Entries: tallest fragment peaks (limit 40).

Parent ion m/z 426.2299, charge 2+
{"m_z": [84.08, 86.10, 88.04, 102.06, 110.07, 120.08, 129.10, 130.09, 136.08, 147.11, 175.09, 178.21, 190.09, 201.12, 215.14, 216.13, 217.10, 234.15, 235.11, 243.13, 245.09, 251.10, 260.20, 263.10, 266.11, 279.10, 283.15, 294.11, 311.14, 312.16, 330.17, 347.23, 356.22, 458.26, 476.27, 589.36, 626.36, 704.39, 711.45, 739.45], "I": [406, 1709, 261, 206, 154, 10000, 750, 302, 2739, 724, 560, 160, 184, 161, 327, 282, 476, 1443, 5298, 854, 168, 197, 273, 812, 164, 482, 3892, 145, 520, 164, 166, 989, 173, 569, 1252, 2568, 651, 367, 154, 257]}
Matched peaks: 84.08 (imm K-NH3), 86.10 (imm L/I), 88.04 (a1), 102.06 (imm E), 120.08 (imm F), 129.10 (y1-H2O), 130.09 (y1-NH3), 147.11 (y1), 201.12 (IS internal), 215.14 (LE-CO internal), 216.13 (y2-H2O), 234.15 (y2), 235.11 (a2), 243.13 (LE internal), 245.09 (b2-H2O), 263.10 (b2), 312.16 (EIS-H2O internal), 330.17 (EIS internal), 347.23 (y3), 356.22 (LEI internal), 458.26 (y4-H2O), 476.27 (y4), 589.36 (y5)
Interpretation: N(+0.98)FLEISK
Est. probability: 0.99
Calculated monoisotopic mass: 850.4436 Da; Precursor mass error: +1.9 ppm; Explained intensity: 72%; Bond coverage: 5 of 6

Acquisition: The material is from Borreliella burgdorferi. Recorded for this sample: run type: fraction series; strain: B31-5A4; extract: total proteome, high pH reversed-phase fractionation; fraction: fraction 12.